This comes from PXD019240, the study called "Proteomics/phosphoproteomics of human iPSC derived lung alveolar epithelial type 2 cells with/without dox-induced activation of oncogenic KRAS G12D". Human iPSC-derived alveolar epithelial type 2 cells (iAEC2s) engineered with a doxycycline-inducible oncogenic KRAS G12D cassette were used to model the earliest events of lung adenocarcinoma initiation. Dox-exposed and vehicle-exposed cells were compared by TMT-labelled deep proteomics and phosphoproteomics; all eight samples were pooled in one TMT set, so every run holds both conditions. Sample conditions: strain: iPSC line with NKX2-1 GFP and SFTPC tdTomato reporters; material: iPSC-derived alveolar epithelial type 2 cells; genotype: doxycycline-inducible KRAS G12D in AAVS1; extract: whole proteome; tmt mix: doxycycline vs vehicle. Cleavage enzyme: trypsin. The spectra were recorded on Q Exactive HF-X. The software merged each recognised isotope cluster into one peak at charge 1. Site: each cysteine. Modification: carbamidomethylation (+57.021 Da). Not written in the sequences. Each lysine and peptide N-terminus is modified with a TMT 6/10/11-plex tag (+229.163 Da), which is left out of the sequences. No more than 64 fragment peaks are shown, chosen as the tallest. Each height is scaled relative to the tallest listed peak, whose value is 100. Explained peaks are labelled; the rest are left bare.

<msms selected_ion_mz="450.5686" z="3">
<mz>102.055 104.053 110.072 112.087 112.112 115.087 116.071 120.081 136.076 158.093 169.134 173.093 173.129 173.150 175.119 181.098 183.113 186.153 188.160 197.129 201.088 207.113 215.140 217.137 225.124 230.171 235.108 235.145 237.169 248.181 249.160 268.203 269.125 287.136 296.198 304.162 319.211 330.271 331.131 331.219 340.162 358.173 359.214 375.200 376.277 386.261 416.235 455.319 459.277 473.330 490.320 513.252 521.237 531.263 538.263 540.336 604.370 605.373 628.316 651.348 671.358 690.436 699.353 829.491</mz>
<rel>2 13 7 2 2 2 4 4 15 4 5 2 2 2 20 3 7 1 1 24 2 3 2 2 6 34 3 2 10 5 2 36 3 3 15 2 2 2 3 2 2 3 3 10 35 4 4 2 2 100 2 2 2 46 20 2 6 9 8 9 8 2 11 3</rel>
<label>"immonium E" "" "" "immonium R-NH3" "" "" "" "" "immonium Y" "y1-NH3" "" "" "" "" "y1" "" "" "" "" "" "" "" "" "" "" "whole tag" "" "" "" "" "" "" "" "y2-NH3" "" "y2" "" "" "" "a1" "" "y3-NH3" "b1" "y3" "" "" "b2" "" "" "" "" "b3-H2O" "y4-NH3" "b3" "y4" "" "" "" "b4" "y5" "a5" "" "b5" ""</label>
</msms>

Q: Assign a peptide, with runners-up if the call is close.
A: EGDPAIYAER
P(correct): 99%

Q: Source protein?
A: Testin (TES, Q9UGI8), residues 245 to 254.

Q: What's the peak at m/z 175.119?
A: At m/z 175.119 the ion is y1, which denotes the last residue (R), charge 1+.